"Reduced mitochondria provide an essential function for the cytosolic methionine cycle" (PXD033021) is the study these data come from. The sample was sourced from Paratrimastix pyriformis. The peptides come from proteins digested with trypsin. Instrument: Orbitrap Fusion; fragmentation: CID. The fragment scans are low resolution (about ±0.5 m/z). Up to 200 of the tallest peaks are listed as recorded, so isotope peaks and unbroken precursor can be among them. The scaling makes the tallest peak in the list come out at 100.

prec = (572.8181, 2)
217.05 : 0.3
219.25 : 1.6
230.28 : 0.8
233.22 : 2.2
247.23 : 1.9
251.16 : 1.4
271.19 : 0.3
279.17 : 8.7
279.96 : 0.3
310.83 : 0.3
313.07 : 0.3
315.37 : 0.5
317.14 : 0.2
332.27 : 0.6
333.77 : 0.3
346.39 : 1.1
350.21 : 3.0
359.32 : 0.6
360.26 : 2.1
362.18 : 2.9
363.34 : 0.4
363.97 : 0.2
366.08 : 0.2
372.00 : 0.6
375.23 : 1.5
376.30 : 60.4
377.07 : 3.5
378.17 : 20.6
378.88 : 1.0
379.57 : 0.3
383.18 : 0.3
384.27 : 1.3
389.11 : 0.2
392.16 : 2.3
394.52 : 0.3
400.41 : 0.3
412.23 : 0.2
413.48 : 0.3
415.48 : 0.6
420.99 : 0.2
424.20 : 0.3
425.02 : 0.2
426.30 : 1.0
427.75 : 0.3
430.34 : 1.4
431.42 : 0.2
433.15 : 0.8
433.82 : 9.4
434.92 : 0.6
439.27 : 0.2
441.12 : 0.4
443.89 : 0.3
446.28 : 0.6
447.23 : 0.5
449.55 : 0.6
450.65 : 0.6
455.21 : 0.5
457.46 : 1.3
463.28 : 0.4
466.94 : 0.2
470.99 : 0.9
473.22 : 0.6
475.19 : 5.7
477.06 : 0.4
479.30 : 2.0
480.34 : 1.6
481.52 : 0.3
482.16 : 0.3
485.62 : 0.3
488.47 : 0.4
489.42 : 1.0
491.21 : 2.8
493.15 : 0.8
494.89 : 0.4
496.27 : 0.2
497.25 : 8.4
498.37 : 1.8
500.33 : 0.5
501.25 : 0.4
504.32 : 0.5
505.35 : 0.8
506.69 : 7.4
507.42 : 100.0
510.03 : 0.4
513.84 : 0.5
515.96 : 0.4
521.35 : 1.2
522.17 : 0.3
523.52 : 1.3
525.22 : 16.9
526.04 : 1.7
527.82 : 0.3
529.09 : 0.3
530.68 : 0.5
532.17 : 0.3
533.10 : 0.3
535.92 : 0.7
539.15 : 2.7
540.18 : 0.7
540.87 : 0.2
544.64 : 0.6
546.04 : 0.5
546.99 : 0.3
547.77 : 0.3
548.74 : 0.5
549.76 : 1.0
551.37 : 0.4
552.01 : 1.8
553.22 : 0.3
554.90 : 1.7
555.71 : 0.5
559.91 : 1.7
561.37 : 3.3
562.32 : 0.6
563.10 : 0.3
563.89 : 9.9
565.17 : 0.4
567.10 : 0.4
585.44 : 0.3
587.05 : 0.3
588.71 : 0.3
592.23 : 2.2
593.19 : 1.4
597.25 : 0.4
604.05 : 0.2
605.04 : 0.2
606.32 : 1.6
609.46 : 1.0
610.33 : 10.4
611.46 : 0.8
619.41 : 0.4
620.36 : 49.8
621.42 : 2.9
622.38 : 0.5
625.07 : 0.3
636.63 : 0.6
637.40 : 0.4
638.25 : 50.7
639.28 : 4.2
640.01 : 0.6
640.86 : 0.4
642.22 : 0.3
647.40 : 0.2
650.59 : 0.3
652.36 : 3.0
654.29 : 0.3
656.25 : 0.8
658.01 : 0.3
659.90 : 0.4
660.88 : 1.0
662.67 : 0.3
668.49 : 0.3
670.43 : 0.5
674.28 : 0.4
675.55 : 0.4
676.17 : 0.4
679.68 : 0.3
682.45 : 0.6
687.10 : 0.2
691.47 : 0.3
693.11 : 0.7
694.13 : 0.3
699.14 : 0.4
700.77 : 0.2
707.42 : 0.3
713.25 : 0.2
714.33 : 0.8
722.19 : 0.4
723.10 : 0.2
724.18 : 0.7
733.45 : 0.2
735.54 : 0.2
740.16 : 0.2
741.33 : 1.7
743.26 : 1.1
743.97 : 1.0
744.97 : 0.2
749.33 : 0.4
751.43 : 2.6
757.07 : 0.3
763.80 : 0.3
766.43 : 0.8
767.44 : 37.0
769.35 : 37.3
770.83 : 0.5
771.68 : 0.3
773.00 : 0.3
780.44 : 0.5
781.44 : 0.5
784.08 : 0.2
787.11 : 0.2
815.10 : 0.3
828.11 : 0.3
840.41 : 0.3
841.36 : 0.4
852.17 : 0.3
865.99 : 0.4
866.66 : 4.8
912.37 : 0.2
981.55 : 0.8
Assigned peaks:
mz,ion
376.30,y1
507.42,y2
620.36,y3
767.44,y4
866.66,y5
433.82,y5++
491.21,y6++
279.17,b2
378.17,b3
525.22,b4
638.25,b5
769.35,b6
360.26,b3-H2O
751.43,b6-H2O
350.21,a3
497.25,a4
610.33,a5
563.89,precursor-H2O++
526.04,b4 isotope
621.42,y3 isotope
639.28,b5 isotope
Peptide call: YDVFLMK(tmt)
Certainty: 0.99
Monoisotopic mass: 1143.6201 Da
Explained intensity: 77%
Bond coverage: 6 of 6
Neutral mass: 1143.622 Da
Residues whose order the peaks leave open: none